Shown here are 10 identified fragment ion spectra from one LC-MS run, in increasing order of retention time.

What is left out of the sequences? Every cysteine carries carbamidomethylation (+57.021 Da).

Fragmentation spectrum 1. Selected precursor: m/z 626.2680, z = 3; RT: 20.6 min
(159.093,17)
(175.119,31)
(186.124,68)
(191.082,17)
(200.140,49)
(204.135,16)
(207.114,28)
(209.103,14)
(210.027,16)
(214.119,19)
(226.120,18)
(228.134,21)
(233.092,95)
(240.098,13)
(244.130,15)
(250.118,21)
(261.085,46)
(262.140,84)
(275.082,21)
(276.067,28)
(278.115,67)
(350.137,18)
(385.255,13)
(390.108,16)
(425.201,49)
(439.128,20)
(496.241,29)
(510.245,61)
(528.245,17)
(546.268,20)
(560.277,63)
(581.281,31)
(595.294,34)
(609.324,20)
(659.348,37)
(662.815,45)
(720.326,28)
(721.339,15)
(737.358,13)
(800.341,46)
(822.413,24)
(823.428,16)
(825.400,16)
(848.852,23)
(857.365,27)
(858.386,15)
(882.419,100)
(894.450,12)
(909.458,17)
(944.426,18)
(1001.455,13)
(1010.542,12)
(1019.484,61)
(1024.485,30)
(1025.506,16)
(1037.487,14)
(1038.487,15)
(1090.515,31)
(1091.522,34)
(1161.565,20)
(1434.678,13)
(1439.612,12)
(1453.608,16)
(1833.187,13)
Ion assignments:
209.103 → internal-AH
244.130 → y2-H2O
250.118 → a2
261.085 → b2-NH3
262.140 → y2
275.082 → internal-NC
276.067 → internal-CD
278.115 → b2
350.137 → internal-DYA
390.108 → internal-NCD
425.201 → y3
439.128 → internal-CDY
496.241 → y4
510.245 → y9^2+
581.281 → y11^2+
609.324 → y5
662.815 → y12^2+
720.326 → y13^2+
800.341 → y14^2+
825.400 → y7
848.852 → y15-NH3^2+
857.365 → y15^2+
882.419 → y8
1019.484 → y9
1090.515 → y10
1091.522 → y10 isotope
1161.565 → y11
Top candidate: YNCDYAAHGTDLAYDK
Match confidence: 99%
Lower-ranked matches: nothing close
PTMs: only the fixed ones | Theoretical neutral mass: 1875.7734 Da | Matched intensity: 53% | Bond coverage: 13 of 15

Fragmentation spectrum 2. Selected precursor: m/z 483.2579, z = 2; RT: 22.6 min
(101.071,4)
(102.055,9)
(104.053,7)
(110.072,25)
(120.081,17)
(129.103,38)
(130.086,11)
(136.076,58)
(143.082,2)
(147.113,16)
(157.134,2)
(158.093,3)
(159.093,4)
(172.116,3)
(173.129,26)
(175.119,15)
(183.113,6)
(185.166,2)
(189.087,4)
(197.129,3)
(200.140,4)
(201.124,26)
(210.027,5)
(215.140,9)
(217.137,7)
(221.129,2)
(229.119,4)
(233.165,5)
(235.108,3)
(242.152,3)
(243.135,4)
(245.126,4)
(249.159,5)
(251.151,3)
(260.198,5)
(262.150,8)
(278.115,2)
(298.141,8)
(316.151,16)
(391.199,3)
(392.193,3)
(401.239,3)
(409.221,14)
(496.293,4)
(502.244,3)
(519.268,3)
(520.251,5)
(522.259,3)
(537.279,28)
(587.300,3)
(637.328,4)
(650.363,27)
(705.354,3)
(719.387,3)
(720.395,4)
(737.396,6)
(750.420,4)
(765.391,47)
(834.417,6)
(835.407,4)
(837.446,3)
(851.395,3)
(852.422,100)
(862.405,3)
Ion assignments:
101.071 → Imm-Q
120.081 → Imm-F
158.093 → y1-NH3
173.129 → a2
175.119 → y1
183.113 → b2-H2O
201.124 → b2
229.119 → internal-DI
235.108 → internal-FS
242.152 → internal-IQ
245.126 → y2-NH3
262.150 → y2
298.141 → b3-H2O
316.151 → b3
392.193 → y3-NH3
409.221 → y3
519.268 → y4-H2O
520.251 → y4-NH3
537.279 → y4
650.363 → y5
765.391 → y6
834.417 → y7-H2O
852.422 → y7
Top candidate: ISDIQFSR
Match confidence: 99%
Lower-ranked matches: nothing close
PTMs: none | Theoretical neutral mass: 964.4978 Da | Matched intensity: 56% | Bond coverage: 7 of 7

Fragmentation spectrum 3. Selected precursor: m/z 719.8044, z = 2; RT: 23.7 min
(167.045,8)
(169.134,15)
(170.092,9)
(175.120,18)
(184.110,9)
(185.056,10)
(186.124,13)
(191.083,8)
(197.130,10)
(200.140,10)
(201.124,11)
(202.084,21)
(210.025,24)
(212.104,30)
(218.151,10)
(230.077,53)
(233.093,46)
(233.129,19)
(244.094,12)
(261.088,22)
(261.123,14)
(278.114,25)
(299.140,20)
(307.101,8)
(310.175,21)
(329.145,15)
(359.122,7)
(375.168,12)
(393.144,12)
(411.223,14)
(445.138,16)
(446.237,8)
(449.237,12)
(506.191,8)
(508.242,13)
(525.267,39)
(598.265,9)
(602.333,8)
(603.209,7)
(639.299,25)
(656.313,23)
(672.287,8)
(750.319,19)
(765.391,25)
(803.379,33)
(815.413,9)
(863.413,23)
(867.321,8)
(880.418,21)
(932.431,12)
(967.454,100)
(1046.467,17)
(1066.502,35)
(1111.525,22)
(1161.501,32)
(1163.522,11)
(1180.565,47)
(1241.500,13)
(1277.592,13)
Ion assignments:
261.088 → b2-NH3
278.114 → b2
310.175 → y2
359.122 → internal-DNE
393.144 → b3
411.223 → y3
506.191 → internal-DNEF
508.242 → y4-NH3
525.267 → y4
656.313 → y5
803.379 → y6
932.431 → y7
1046.467 → y8
1161.501 → y9
Top candidate: YNDNEFMNTYK
Match confidence: 99%
Lower-ranked matches: nothing close
PTMs: none | Theoretical neutral mass: 1437.5871 Da | Matched intensity: 25% | Bond coverage: 8 of 10

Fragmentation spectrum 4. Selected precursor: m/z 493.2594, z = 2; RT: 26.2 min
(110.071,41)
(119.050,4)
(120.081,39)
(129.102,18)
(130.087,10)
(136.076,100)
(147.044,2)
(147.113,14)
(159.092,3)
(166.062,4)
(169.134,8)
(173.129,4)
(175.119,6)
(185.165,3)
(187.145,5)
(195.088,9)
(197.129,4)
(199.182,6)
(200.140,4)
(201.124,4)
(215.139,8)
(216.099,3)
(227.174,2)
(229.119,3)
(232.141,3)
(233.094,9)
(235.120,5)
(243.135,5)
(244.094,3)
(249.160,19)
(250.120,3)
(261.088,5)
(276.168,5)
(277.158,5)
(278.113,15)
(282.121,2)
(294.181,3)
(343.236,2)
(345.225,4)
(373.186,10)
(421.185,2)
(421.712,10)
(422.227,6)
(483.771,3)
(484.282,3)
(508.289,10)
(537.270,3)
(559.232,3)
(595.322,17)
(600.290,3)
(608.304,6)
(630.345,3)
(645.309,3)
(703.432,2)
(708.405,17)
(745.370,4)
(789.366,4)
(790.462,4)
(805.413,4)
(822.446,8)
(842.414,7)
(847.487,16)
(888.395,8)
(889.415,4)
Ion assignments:
136.076 → Imm-Y
175.119 → y1
232.141 → y2
250.120 → a2
261.088 → b2-NH3
278.113 → b2
345.225 → y3
373.186 → b3-H2O
508.289 → y4
595.322 → y5
708.405 → y6
805.413 → y7-NH3
822.446 → y7
Top candidate: YNLSYLGR
Match confidence: 99%
Lower-ranked matches: nothing close
PTMs: none | Theoretical neutral mass: 984.5029 Da | Matched intensity: 37% | Bond coverage: 7 of 7

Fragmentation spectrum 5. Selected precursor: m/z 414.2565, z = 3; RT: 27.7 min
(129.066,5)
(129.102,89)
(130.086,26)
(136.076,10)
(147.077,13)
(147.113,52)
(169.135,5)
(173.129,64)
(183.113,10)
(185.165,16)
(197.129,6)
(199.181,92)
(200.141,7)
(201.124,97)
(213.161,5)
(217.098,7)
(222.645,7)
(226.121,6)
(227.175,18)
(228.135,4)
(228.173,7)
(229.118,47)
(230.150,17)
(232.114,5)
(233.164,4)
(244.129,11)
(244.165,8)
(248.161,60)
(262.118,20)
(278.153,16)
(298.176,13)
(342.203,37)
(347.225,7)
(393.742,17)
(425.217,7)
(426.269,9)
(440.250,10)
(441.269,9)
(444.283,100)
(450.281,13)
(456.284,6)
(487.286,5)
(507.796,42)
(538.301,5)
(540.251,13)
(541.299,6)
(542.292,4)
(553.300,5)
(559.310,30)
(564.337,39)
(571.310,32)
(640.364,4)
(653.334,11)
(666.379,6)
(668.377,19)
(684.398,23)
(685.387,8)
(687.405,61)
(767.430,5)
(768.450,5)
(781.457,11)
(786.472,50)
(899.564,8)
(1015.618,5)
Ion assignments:
129.102 → y1-H2O
130.086 → y1-NH3
147.113 → y1
169.135 → internal-PV-CO
173.129 → internal-VT-CO
183.113 → internal-VT-H2O
185.165 → internal-IV-CO
197.129 → internal-PV
199.181 → a2
201.124 → internal-VT
213.161 → internal-IV
222.645 → y4^2+
227.175 → b2
228.173 → internal-VK
229.118 → internal-LD
230.150 → y2-H2O
244.129 → internal-KD
248.161 → y2
298.176 → internal-PVT
342.203 → b3
393.742 → y7^2+
426.269 → y4-H2O
440.250 → internal-VKDP
441.269 → internal-LDIV
444.283 → y4
450.281 → y8^2+
456.284 → internal-DIVK
507.796 → y9^2+
541.299 → y5-H2O
559.310 → y5
564.337 → y10^2+
687.405 → y6
786.472 → y7
899.564 → y8
Top candidate: LLDIVKDPVTK
Match confidence: 99%
Lower-ranked matches: nothing close
PTMs: none | Theoretical neutral mass: 1239.7438 Da | Matched intensity: 79% | Bond coverage: 9 of 10

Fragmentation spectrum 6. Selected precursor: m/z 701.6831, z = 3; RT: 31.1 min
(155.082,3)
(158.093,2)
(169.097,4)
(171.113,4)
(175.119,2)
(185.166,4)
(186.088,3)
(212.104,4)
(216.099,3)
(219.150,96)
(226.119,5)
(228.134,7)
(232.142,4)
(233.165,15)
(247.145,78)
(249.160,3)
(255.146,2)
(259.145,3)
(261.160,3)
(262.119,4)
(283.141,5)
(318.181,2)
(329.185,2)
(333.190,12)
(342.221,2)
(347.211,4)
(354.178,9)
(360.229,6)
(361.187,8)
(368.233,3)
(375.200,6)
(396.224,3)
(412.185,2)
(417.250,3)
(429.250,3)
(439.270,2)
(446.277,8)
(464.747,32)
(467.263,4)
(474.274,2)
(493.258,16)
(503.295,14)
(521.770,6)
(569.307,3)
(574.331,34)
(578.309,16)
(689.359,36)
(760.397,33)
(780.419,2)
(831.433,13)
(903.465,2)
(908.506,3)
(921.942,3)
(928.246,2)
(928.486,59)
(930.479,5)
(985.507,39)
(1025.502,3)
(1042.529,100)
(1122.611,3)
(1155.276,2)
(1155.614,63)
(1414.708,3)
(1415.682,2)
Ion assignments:
233.165 → a2
261.160 → b2
347.211 → a3
375.200 → b3
780.419 → y6
908.506 → y7
921.942 → y15^2+
1122.611 → y9
1414.708 → y11
Top candidate: FINANEYEDVKLEYLDK
Match confidence: 90%
Lower-ranked matches: nothing close
PTMs: none | Theoretical neutral mass: 2102.0208 Da | Matched intensity: 5% | Bond coverage: 6 of 16
Probably mixed in: FVLGGPAADAGLTGR, charge 2, m/z 701.38; its peaks: y1 175.119, y2 232.142, b2 247.145, y3 333.190, b3 360.229, b4 417.250, b5 474.274, y5 503.295, y6 574.331, y7 689.359, y8 760.397, y9 831.433, y10 928.486, y11 985.507, y12 1042.529, y13 1155.614

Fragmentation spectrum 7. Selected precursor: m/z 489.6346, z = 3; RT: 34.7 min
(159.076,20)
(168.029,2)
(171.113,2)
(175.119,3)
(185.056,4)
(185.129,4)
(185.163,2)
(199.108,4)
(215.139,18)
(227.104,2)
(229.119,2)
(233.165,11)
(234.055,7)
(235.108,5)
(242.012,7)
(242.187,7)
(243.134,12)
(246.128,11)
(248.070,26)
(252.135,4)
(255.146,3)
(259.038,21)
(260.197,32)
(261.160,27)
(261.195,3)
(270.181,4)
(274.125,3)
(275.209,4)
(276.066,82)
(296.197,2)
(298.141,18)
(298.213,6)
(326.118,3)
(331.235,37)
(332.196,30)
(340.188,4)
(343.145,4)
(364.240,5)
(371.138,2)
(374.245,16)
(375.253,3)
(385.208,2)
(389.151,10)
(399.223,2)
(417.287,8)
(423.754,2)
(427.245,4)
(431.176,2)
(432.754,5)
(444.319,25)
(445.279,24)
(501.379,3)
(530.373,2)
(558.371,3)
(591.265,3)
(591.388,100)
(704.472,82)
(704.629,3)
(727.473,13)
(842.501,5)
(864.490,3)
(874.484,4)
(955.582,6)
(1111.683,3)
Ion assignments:
215.139 → a2
243.134 → b2
275.209 → y2
364.240 → y6^2+
501.379 → y4
727.473 → y6
842.501 → y7
955.582 → y8
1111.683 → y10
Top candidate: LELGVLDPEIIKK
Match confidence: 90%
Lower-ranked matches: nothing close
PTMs: none | Theoretical neutral mass: 1465.8756 Da | Matched intensity: 9% | Bond coverage: 7 of 12
Probably mixed in: DCIFLALK, charge 2, m/z 490.27; its peaks: y2 260.197, b2 276.066, y3 331.235, b3 389.151, y4 444.319, y5 591.388, y6 704.472

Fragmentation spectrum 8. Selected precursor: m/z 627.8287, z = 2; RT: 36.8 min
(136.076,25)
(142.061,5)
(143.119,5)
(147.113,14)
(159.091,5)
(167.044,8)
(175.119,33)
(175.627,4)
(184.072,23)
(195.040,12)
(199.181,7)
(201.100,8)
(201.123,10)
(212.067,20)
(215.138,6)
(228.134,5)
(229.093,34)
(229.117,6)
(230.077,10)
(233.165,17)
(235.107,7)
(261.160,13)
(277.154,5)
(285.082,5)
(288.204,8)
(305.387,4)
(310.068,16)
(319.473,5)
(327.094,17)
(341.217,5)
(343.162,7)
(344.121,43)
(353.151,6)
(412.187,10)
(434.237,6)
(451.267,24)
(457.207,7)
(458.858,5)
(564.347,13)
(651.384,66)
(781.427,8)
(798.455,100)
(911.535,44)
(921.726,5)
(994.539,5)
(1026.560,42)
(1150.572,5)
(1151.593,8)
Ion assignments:
136.076 → Imm-Y
175.119 → y1
201.100 → a2
201.123 → internal-SI
212.067 → b2-NH3
229.093 → b2
229.117 → internal-DL
230.077 → internal-ND
233.165 → internal-LF-CO
235.107 → internal-FS
261.160 → internal-LF
277.154 → internal-IY
288.204 → y2
327.094 → b3-NH3
343.162 → internal-NDL
344.121 → b3
434.237 → y3-NH3
451.267 → y3
457.207 → b4
564.347 → y4
651.384 → y5
781.427 → y6-NH3
798.455 → y6
911.535 → y7
1026.560 → y8
Top candidate: NNDLFSIYLR
Match confidence: 99%
Lower-ranked matches: nothing close
PTMs: none | Theoretical neutral mass: 1253.6404 Da | Matched intensity: 77% | Bond coverage: 8 of 9

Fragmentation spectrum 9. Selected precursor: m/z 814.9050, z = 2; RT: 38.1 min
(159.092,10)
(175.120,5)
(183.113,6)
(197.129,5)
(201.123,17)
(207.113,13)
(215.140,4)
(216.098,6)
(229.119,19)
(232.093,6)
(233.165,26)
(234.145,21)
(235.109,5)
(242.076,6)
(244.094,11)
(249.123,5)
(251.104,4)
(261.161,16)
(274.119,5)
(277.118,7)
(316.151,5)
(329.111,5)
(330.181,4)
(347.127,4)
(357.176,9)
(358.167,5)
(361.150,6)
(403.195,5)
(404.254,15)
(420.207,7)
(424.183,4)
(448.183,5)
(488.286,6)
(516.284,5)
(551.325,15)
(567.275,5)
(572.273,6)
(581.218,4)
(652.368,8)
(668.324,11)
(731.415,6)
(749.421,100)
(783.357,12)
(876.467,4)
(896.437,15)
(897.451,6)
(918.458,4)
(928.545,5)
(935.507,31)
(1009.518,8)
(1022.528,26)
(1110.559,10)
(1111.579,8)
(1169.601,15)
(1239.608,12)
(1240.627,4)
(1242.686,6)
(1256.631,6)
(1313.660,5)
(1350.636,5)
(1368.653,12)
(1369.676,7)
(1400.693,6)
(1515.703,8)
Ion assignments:
159.092 → Imm-W
201.123 → a2
207.113 → internal-SF-CO
229.119 → b2
232.093 → internal-SGS
234.145 → y2
235.109 → internal-SF
249.123 → internal-TF
274.119 → internal-SW
316.151 → b3
404.254 → y4
516.284 → internal-PTFGI
551.325 → y5
652.368 → y6
731.415 → y7-H2O
749.421 → y7
935.507 → y8
1022.528 → y9
1169.601 → y10
1239.608 → y11-NH3
1256.631 → y11
1313.660 → y12
1400.693 → y13
1515.703 → y14
Top candidate: LDSGSFSWPTFGISK
Match confidence: 99%
Lower-ranked matches: nothing close
PTMs: none | Theoretical neutral mass: 1627.7882 Da | Matched intensity: 56% | Bond coverage: 12 of 14

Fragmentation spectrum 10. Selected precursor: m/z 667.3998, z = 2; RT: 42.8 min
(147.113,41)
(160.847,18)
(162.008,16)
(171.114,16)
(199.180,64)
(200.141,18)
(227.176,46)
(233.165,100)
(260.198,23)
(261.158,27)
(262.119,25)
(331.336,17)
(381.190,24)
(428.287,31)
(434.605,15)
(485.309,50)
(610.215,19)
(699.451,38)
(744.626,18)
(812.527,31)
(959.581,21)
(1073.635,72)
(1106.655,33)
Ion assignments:
147.113 → y1
171.114 → internal-IG
233.165 → a2
260.198 → y2
261.158 → b2
262.119 → internal-FGG
428.287 → y4
485.309 → y5
699.451 → y7
812.527 → y8
959.581 → y9
1073.635 → y11
Top candidate: LFGGFLTIGPALK
Match confidence: 99%
Lower-ranked matches: nothing close
PTMs: none | Theoretical neutral mass: 1332.7806 Da | Matched intensity: 62% | Bond coverage: 8 of 12

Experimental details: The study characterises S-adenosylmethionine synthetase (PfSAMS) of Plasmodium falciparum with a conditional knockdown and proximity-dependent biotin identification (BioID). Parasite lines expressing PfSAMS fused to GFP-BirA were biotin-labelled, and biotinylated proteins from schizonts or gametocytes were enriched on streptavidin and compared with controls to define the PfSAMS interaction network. Conditions of this sample: organism: Plasmodium falciparum; strain: NF54; extract: streptavidin pull-down of biotinylated proteins; method: nanoLC-MS/MS Orbitrap Exploris 480 DDA positive mode. The digest was prepared with trypsin. Fragmentation by HCD.